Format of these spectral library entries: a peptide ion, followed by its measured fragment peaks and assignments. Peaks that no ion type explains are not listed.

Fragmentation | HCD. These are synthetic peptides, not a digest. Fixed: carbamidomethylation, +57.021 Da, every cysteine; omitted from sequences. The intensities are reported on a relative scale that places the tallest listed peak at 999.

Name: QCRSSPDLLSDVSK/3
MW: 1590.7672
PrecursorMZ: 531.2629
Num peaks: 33
129.10 35 y1-H2O
147.11 42 y1
213.09 119 int(PD)
234.15 95 y2
301.13 29 b5-H2O²⁺
310.13 46 b5²⁺
324.68 55 y6²⁺
333.21 98 y3
407.17 155 b7-H2O²⁺
407.67 98 b7-NH3²⁺
416.17 189 b7²⁺
448.24 68 y4
463.71 67 b8-H2O²⁺
464.21 76 b8-NH3²⁺
472.72 179 b8²⁺
487.26 215 y9²⁺
520.75 44 b9-NH3²⁺
525.26 999 parent-H2O³⁺
529.26 38 b9²⁺
535.27 716 y5
602.24 235 b5-NH3
619.26 171 b5
621.28 106 b11-H2O²⁺
648.36 482 y6
652.35 44 y12²⁺
732.36 67 y13²⁺
761.44 157 y7
814.32 224 b7-NH3
831.34 188 b7
876.47 88 y8
927.40 111 b8-NH3
944.43 112 b8
973.52 49 y9
Conf.: 99%

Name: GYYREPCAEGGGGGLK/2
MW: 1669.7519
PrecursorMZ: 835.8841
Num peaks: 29
129.10 967 y1-H2O
130.09 921 y1-NH3
136.08 859 immonium Y
147.11 999 y1
193.10 439 a2
221.09 115 b2
229.09 124 int(GGGG)
258.09 179 int(PC)
260.20 291 y2
317.22 205 y3
329.13 124 int(PCA)
374.24 190 y4
431.26 169 y5
458.17 164 int(EPCA)
488.28 152 y6
540.26 437 b4
545.30 438 y7
641.30 394 a5
669.30 386 b5
745.38 105 y9
898.38 173 a7
926.38 133 b7
969.43 360 a8
997.41 151 b8
1002.46 255 y11
1098.47 400 a9
1126.46 326 b9
1383.57 567 a14
1411.57 321 b14
Conf.: 99%

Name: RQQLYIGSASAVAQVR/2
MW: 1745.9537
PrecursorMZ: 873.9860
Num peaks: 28
101.07 162 immonium Q
112.09 242 immonium R-NH3
136.08 196 immonium Y
157.11 408 y1-H2O
158.09 320 y1-NH3
175.12 999 y1
200.10 216 int(AQ)
257.16 202 y2-NH3
268.14 425 b2-NH3
396.20 312 b3-NH3
509.28 208 b9²⁺
544.28 153 b10-NH3²⁺
672.35 292 b5-NH3
689.37 283 b5
802.46 279 b6
859.48 201 b7
865.47 952 parent-NH3²⁺
945.51 647 y10
1058.59 350 y11
1147.62 293 a11
1175.62 359 b11
1221.65 250 y12
1246.69 312 a12
1274.68 168 b12
1317.72 175 y13-NH3
1334.74 148 y13
1445.78 160 y14-NH3
1462.81 192 y14
Conf.: 99%

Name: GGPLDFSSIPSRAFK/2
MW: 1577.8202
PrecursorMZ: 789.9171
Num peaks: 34
129.10 41 y1-H2O
147.11 62 y1
212.10 192 b3
294.18 55 y2
297.19 175 a4
325.19 75 b4
326.17 155 int(PLD)
383.19 41 int(GPLD)
412.22 66 a5
422.20 97 b5-H2O
440.21 199 b5
559.29 61 a6
569.27 42 b6-H2O
570.32 63 y10²⁺
587.28 121 b6
627.82 72 y11²⁺
674.31 68 b7
687.40 36 y6-H2O
688.38 36 y6-NH3
705.40 999 y6
732.90 293 y13²⁺
743.34 40 b8-H2O
761.35 47 b8
780.91 197 parent-H2O²⁺
818.49 138 y7
856.42 87 b9-H2O
874.43 64 b9
905.52 256 y8
992.55 422 y9
1139.62 351 y10
1254.65 264 y11
1285.65 40 b13
1367.74 37 y12
1432.73 50 b14
Conf.: 99%

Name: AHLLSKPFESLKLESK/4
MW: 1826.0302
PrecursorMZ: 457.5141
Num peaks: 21
110.07 161 immonium H
120.08 344 immonium F
129.10 999 y1-H2O
130.09 132 y1-NH3
147.11 250 y1
199.18 290 int(LL-CO)
209.10 508 b2
216.13 147 y2-H2O
227.18 157 int(LL)
234.15 229 y2
322.19 254 b3
393.22 318 y10³⁺
439.76 321 y15⁴⁺
440.01 162 y15⁴⁺ isotope
476.27 184 y4
502.62 155 y13³⁺
522.30 140 b5
540.32 298 y14³⁺
589.33 715 y10²⁺
696.89 173 y12²⁺
700.43 140 y6-NH3
Conf.: 99%

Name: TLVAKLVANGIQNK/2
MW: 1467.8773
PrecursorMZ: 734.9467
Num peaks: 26
129.10 716 y1-H2O
147.11 235 y1
187.14 289 a2
200.14 307 int(AK)
215.14 821 b2
261.16 344 y2
314.21 556 b3
372.19 144 y3-NH3
385.25 337 b4
389.21 315 y3
513.34 170 b5
542.83 223 y10²⁺
559.33 181 y5
578.35 440 y11²⁺
626.43 464 b6
627.88 411 y12²⁺
673.36 344 y6
725.50 263 b7
744.40 800 y7
796.53 259 b8
843.47 739 y8
950.56 136 b10-NH3
956.55 999 y9
1084.65 398 y10
1155.68 305 y11
1254.76 147 y12
Conf.: 99%